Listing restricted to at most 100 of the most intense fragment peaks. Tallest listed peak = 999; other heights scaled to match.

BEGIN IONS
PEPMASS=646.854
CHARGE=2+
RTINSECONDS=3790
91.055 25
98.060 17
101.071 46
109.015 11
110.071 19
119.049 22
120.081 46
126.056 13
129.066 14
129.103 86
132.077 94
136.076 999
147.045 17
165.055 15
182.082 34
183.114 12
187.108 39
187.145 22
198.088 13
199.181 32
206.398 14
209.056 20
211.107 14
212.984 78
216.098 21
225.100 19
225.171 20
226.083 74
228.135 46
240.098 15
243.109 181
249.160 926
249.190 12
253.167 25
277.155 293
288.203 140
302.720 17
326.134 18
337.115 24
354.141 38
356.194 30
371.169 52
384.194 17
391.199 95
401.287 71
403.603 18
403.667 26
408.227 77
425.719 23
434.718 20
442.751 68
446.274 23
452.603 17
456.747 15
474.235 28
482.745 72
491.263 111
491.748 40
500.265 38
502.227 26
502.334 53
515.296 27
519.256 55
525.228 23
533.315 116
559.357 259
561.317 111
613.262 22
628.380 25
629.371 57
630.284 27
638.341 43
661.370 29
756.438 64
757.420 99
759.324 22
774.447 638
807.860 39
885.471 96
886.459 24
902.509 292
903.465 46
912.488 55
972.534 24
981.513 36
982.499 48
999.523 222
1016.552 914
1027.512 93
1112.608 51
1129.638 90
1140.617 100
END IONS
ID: YLNQQSGTIRL [confident, 99%]
PTMs: none
Chemical formula: C56H93N17O18
Theoretical neutral mass: 1291.6884 Da
Cleavages seen: 8 of 10
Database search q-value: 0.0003
Source protein: E3 ubiquitin-protein ligase UBR5 (UBR5, O95071)
Residues: 1370-1380
Protein's organism: Homo sapiens
Precursor neutral mass: 1291.693 Da
Order taken from the database: Q5-S6, R10-L11
Fragment annotation: y2 +RL (288.203), y3 +I (401.287), y4 +T (502.334), y5 +G (559.357), y7 +QS (774.447), y8 +Q (902.509), y9 +N (1016.552), y10 +L (1129.638), b2 +YL (277.155), b3 +N (391.199), b4 +Q (519.256), y6-H2O (628.380), y7-H2O (756.438), y7-NH3 (757.420), y8-H2O++ (442.751), y9-NH3 (999.523), y9-NH3++ (500.265), y10-NH3 (1112.608), b4-NH3 (502.227), b5-NH3 (630.284), a2 (249.160), a4 (491.263), prec-NH3++ (638.341), int(QS-H2O) (198.088), int(QS) (216.098), int(LN) (228.135), int(NQ) (243.109), int(LNQ) (356.194), int(NQQ) (371.169), immonium Q (101.071), immonium Y (136.076)

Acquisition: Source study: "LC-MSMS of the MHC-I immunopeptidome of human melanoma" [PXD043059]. The sample originates from Homo sapiens. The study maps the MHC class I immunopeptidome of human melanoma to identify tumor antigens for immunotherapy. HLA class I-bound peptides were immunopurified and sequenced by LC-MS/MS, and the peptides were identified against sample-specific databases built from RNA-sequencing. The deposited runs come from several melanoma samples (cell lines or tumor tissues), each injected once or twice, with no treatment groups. Conditions of this sample: extract: MHC class I immunoprecipitated peptides. A protease was not used on the sample before the peptides were measured. Acquisition instrument: orbitrap.